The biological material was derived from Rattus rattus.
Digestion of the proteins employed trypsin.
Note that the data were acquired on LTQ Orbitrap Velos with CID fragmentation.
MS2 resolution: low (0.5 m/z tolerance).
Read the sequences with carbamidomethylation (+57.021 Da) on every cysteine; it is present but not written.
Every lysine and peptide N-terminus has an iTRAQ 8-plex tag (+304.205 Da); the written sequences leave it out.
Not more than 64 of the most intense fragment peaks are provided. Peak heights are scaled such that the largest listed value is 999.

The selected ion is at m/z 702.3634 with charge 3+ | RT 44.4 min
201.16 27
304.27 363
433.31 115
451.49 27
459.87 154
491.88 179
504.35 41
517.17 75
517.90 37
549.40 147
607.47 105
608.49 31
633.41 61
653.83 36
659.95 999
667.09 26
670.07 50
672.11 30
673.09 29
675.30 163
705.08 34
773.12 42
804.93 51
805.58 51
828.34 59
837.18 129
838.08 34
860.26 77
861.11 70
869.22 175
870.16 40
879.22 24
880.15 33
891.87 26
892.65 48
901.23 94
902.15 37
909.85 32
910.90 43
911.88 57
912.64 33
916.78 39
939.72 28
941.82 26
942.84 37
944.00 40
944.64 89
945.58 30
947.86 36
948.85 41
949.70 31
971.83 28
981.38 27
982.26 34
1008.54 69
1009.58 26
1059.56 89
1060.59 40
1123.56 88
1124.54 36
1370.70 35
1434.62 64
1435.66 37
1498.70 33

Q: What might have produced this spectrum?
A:
  QAEM(+15.99)LDDLM(+15.99)DKR (confidence 98%)

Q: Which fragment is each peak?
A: 607.47 y2; 304.27 y2++; 549.40 y6++; 837.18 y11++; 433.31 b1; 504.35 b2; 633.41 b3; 1008.54 b6; 1123.56 b7; 1498.70 b10; 491.88 y5++ or y9+++; 608.49 y2 iso1; 1009.58 b6 iso1; 1124.54 b7 iso1